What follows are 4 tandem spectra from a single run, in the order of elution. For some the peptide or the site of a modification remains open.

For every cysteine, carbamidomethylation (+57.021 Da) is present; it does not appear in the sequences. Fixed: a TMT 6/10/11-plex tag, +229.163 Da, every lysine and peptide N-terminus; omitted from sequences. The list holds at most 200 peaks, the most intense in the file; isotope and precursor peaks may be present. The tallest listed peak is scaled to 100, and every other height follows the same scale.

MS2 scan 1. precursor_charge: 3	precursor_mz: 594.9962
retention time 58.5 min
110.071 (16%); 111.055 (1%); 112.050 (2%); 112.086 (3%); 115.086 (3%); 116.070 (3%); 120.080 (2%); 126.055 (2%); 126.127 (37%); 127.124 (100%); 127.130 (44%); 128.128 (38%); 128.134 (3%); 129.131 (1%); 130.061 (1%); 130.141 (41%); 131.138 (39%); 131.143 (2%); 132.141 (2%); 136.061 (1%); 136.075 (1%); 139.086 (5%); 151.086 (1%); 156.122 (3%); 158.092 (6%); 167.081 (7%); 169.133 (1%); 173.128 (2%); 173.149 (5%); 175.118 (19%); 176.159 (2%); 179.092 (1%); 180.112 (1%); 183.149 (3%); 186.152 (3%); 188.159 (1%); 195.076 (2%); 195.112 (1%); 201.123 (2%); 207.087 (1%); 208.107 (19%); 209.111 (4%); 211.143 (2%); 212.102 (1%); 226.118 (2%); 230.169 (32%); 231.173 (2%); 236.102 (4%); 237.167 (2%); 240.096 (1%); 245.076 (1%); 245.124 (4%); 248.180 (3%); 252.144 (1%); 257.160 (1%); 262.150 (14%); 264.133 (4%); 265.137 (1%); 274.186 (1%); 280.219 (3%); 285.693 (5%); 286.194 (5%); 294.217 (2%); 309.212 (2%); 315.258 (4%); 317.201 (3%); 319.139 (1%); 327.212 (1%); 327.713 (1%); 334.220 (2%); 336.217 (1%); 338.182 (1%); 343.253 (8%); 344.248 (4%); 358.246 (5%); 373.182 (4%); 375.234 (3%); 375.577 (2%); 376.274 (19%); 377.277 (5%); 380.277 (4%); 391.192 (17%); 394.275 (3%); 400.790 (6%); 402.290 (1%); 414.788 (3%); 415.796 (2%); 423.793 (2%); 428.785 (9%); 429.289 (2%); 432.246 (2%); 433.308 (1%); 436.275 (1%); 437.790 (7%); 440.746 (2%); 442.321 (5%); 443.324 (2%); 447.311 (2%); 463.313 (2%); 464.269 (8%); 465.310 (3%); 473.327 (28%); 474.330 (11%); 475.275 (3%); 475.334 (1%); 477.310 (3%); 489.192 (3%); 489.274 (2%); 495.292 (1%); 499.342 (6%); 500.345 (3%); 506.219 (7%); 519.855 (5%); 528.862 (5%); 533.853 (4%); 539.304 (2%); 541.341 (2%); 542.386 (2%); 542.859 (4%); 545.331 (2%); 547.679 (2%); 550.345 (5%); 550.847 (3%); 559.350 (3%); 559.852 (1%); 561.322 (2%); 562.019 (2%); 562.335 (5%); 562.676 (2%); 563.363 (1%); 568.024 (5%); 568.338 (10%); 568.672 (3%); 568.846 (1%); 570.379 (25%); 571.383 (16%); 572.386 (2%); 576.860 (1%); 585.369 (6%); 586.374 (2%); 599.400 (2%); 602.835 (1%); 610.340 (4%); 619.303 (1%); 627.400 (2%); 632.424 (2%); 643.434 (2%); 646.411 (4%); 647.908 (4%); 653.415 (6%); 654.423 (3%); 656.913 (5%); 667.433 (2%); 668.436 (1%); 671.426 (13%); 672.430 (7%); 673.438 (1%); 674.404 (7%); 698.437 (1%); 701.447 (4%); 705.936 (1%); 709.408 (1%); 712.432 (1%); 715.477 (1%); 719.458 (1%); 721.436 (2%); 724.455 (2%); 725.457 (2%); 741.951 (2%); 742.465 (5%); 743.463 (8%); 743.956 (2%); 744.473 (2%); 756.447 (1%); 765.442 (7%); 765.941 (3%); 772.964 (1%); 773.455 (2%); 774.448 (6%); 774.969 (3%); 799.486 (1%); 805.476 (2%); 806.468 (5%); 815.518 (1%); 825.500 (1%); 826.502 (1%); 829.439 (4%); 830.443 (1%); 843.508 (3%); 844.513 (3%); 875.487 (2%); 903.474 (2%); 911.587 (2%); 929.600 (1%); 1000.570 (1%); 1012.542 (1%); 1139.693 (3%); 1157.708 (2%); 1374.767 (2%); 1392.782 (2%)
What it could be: unknown

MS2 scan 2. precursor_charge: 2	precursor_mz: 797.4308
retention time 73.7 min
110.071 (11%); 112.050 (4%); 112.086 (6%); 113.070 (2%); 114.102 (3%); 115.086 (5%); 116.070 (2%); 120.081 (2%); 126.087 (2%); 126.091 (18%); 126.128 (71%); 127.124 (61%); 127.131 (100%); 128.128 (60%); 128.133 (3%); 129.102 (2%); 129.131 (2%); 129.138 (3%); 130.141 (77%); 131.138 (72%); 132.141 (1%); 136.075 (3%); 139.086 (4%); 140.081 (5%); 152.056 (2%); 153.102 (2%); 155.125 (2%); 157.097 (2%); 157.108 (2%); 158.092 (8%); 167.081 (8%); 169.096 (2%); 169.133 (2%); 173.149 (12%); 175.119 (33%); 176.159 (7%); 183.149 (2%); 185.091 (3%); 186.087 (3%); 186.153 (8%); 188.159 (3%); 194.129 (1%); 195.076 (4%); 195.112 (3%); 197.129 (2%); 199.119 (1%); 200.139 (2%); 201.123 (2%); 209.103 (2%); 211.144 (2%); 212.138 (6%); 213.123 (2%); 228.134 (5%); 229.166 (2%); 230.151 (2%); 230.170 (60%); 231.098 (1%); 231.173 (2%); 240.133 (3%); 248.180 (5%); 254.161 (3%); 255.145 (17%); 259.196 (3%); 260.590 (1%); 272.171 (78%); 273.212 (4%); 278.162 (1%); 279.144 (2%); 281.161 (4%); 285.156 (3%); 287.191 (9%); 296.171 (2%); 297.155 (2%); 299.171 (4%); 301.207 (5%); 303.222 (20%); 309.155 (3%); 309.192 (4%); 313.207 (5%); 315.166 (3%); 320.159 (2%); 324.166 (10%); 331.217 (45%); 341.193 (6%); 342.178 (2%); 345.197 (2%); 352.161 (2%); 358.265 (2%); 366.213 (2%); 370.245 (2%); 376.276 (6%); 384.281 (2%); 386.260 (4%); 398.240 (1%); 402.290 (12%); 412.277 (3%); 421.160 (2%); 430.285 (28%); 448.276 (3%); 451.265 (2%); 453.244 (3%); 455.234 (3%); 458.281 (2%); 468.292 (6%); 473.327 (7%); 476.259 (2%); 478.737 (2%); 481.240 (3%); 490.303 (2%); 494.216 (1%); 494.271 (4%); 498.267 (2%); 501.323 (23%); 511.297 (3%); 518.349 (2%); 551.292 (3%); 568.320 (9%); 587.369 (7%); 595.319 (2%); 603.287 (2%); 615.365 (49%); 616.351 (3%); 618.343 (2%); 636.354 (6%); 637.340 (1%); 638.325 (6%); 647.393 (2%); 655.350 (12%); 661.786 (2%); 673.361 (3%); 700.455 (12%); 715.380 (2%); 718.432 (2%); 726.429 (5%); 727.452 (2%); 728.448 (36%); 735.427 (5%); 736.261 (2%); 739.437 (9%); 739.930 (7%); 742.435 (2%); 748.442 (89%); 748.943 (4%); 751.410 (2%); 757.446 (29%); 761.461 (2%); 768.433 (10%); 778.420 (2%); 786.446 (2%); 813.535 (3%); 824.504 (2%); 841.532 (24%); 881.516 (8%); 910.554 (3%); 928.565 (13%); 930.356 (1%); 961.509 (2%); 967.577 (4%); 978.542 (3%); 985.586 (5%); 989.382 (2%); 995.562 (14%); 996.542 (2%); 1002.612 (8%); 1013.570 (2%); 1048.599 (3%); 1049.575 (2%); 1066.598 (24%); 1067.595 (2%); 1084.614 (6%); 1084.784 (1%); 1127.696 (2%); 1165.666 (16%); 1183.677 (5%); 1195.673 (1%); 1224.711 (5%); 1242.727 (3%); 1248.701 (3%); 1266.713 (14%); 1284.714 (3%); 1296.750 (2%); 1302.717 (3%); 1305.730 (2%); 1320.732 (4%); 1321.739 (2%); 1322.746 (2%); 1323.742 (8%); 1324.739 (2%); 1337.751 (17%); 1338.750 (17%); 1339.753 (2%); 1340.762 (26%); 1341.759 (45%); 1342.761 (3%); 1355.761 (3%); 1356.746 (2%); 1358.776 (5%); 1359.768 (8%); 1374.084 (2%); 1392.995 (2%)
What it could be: no peptide assigned

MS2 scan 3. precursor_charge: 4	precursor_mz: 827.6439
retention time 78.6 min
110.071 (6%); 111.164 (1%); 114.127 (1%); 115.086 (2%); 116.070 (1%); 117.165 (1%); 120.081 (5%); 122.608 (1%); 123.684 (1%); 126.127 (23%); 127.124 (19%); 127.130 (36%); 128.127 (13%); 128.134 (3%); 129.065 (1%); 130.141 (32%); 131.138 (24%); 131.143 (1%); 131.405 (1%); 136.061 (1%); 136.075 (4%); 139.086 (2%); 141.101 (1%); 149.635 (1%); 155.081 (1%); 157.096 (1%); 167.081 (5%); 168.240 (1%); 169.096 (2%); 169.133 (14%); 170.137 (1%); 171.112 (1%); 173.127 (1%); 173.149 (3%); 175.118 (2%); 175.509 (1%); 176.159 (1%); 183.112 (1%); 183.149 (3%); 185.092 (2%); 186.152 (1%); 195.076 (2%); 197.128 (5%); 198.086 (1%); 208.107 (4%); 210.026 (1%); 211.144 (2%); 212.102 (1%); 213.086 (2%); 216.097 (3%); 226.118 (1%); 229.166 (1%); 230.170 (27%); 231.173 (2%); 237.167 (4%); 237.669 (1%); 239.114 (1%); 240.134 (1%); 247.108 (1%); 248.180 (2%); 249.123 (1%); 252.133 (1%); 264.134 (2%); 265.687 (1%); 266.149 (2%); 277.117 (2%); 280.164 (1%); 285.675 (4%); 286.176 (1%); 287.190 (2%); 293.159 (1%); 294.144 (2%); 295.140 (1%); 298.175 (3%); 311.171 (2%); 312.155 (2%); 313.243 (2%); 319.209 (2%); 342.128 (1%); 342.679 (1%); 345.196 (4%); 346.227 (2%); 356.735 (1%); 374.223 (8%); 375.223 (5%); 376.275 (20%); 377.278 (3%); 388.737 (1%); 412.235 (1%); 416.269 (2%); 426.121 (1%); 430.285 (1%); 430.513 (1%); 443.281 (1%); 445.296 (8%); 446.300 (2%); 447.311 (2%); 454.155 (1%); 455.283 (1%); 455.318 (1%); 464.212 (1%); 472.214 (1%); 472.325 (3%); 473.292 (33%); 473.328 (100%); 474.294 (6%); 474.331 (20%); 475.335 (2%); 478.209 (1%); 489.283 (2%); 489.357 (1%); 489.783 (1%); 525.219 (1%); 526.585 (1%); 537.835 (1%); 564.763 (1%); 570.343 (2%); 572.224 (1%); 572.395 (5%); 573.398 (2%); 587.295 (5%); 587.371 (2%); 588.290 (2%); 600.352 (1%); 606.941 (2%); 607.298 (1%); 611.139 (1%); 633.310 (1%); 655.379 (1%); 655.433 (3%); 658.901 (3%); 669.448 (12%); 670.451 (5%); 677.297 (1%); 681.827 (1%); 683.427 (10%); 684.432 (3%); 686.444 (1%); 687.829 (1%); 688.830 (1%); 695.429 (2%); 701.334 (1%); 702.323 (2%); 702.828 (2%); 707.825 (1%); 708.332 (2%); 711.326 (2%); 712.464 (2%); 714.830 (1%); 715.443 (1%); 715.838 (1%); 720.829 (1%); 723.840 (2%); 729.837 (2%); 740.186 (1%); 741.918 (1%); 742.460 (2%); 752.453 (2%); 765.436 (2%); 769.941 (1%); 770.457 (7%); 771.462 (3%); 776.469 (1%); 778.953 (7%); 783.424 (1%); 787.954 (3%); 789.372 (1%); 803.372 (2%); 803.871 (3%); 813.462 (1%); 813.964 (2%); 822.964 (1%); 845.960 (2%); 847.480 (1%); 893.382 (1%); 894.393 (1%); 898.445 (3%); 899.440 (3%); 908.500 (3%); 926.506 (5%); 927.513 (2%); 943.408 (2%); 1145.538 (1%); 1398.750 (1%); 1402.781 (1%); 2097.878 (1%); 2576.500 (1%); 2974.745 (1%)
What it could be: unidentified

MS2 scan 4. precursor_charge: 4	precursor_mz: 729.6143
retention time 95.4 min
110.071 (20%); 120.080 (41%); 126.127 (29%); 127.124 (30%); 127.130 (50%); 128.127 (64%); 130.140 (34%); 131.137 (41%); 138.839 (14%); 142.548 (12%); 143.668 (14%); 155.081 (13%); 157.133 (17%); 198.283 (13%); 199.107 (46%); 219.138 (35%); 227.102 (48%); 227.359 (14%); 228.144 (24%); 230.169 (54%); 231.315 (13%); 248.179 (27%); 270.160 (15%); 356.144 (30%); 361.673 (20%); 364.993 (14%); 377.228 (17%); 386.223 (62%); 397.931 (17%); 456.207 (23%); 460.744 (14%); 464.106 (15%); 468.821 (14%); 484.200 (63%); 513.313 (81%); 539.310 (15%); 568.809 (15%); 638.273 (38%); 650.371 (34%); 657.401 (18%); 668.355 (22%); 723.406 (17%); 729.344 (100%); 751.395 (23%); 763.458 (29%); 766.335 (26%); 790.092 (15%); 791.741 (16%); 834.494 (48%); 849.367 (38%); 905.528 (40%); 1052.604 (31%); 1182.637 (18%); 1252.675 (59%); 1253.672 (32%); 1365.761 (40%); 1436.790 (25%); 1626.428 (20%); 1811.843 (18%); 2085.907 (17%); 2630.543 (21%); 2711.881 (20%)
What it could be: not identified

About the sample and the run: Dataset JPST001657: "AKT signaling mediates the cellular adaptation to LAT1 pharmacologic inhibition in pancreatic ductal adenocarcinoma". Sample organism: Homo sapiens. The protease here was trypsin. The spectra were recorded on Q Exactive.